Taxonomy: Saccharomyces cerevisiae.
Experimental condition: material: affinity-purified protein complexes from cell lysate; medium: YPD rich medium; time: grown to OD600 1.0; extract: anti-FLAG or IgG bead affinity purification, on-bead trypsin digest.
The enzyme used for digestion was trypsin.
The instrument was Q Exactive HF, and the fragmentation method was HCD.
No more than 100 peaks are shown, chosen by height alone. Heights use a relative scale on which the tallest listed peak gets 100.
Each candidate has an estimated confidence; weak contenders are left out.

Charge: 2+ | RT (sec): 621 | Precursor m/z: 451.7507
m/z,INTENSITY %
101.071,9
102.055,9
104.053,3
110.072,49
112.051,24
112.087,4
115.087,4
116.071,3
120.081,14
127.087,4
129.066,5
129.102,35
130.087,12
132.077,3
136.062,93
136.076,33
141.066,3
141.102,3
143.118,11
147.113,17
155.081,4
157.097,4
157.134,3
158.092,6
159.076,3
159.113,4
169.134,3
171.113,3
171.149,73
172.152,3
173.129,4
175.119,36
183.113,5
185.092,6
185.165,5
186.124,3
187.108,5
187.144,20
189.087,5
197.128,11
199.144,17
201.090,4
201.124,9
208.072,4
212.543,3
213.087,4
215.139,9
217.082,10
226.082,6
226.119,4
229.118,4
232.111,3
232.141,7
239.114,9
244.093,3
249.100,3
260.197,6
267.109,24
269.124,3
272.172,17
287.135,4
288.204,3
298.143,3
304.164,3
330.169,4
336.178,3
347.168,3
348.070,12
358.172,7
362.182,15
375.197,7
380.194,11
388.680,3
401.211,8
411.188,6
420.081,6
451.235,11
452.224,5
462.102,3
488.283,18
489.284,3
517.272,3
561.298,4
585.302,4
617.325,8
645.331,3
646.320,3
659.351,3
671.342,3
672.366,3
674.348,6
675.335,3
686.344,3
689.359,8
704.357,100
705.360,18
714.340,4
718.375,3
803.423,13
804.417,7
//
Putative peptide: VVSEIAER, 0.99
Modified residues: none
Molecular formula: C38H67N11O14
Error: -0.1 ppm
Matched intensity: 33%
Bonds covered: 7 of 7
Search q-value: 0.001
Taxon: Saccharomyces cerevisiae
Termini: one end was not made by the enzyme
Order taken from the database: none
Ion assignments:
m/z 175.119: y1
m/z 304.164: y2
m/z 375.197: y3
m/z 488.283: y4
m/z 617.325: y5
m/z 704.357: y6
m/z 803.423: y7
m/z 199.144: b2
m/z 158.092: y1-NH3
m/z 287.135: y2-NH3
m/z 358.172: y3-NH3
m/z 686.344: y6-H2O
m/z 171.149: a2
m/z 330.169: internal SEI
m/z 102.055: imm(E)
m/z 112.087: imm(R-NH3)
m/z 172.152: a2 13C
m/z 489.284: y4 13C
m/z 705.360: y6 13C